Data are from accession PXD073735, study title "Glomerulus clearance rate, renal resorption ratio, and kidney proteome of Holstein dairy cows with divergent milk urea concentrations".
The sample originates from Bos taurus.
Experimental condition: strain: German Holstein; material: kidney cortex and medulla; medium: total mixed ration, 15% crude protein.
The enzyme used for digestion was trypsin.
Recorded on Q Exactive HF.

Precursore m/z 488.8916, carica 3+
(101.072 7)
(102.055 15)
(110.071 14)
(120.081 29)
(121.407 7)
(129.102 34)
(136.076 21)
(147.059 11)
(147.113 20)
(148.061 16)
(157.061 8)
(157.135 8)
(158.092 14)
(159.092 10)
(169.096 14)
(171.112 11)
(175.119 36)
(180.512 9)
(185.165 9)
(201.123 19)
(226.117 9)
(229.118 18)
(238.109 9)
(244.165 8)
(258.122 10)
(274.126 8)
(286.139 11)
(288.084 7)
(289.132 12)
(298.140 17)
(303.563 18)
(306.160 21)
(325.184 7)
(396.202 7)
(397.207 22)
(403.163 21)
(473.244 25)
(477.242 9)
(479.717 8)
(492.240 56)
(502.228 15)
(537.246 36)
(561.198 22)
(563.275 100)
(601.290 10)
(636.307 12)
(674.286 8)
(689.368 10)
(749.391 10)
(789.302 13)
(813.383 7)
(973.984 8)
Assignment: VEC(+71.04)VGDDIAWMR
Estimated probability: 99%
Modified residues: propionamide on C3
Formula: C62H97N17O20S2
Share of listed intensity explained: 45%
Cleavages seen: 9 of 11
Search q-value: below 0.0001
Organism: Bos taurus
Neutral mass: 1463.653 Da
Order not fixed by the main ion series: V1-E2, G5-D6
Peaks accounted for: y_1 (175.119), y_2 (306.160), y_3 (492.240), y_4 (563.275), y_6++ (396.202), b_2 (229.118), b_3 (403.163), b_4 (502.228), b_6 (674.286), b_7 (789.302), y_1-NH3 (158.092), y_2-NH3 (289.132), y_3-NH3++ (238.109), a_2 (201.123), AW internal (258.122), GDD internal (288.084), immonium E (102.055), immonium W (159.092)